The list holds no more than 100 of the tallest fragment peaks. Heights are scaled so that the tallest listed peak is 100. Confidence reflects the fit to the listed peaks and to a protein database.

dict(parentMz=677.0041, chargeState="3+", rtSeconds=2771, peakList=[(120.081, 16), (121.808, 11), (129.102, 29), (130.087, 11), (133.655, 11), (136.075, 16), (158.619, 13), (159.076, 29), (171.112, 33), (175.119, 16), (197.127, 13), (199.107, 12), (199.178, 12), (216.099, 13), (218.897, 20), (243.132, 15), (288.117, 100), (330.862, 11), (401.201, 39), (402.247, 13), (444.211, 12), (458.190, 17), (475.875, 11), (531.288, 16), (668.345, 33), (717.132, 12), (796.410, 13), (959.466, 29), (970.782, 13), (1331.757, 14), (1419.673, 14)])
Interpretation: TGELIPTSGDVYQHENIR
Conf.: very high
Formula: C87H137N25O31 | Theoretical neutral mass: 2027.9912 Da | Precursor error: -0.4 ppm | Bonds covered: 9 of 17 | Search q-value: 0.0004 | Stretches of unproven order: T1-G2, I5-V11, N16-I17
Fragment matches: 136.075 = imm(Y) | 159.076 = b2 | 171.112 = int. PT-CO | 175.119 = y1 | 199.107 = int. PT | 243.132 = int. EL | 288.117 = b3 | 401.201 = b4 | 402.247 = y3 | 458.190 = int. PTSGD | 531.288 = y4 | 668.345 = y5 | 796.410 = y6 | 959.466 = y7

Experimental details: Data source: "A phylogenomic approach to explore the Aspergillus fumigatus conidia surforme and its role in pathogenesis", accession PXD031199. Proteins were subjected to digestion with trypsin. Acquisition was done on Q Exactive HF.